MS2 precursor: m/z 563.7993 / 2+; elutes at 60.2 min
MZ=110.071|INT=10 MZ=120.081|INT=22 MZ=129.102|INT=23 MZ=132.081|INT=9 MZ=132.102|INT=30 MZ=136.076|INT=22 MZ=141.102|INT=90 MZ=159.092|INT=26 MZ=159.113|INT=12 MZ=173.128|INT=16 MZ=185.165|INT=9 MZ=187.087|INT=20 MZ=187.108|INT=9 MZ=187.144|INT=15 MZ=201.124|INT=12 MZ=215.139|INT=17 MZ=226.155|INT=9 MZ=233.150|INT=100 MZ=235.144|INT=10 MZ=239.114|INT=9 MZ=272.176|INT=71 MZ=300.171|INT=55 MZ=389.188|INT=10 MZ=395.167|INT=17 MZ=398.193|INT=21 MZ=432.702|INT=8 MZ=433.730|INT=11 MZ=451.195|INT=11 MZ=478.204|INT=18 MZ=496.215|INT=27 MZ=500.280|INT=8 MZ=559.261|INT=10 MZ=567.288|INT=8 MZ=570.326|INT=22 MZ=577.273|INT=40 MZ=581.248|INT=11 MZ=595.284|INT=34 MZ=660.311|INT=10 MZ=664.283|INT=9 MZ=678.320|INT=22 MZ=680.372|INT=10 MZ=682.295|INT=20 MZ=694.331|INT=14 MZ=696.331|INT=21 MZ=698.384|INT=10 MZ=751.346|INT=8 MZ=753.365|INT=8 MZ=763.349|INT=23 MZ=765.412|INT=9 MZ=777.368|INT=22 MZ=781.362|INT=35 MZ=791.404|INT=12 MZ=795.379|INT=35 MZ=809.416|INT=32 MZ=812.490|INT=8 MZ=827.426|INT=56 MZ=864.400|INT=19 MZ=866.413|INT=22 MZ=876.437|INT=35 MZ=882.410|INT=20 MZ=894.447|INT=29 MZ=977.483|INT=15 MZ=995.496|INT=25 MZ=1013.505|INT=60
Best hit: IWEQHTVTL
Reliability: 99%
Could also be: none close
PTMs: none; Formula: C52H79N13O15; Theoretical neutral mass: 1125.5819 Da; Error: +1.9 ppm; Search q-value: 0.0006; Protein: Tight junction protein 1 (TJP1, Q07157); Residues: 18-26; Taxon: Homo sapiens; Order not fixed by the main ion series: none
Peak labels: 132.102 y(1), 233.150 y(2), 570.326 y(5), 698.384 y(6), 827.426 y(7), 1013.505 y(8), 300.171 b(2), 694.331 b(5), 795.379 b(6), 398.193 b(6)²⁺, 894.447 b(7), 995.496 b(8), 215.139 y(2)-H2O, 680.372 y(6)-H2O, 809.416 y(7)-H2O, 777.368 b(6)-H2O, 389.188 b(6)-H2O²⁺, 876.437 b(7)-H2O, 977.483 b(8)-H2O, 272.176 a(2), 173.128 TV-CO internal, 201.124 TV internal, 239.114 HT internal, 395.167 EQH internal, 496.215 EQHT internal, 581.248 WEQH internal, 110.071 immonium H, 159.092 immonium W

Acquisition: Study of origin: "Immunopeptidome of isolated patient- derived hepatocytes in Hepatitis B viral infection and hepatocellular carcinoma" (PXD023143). Sample from Homo sapiens. Recorded for this sample: extract: HLA-I bound peptides (immunoprecipitation). The analysis was done without digesting the sample with a protease. For these measurements the instrument was Orbitrap Fusion Lumos and fragmentation was done by HCD.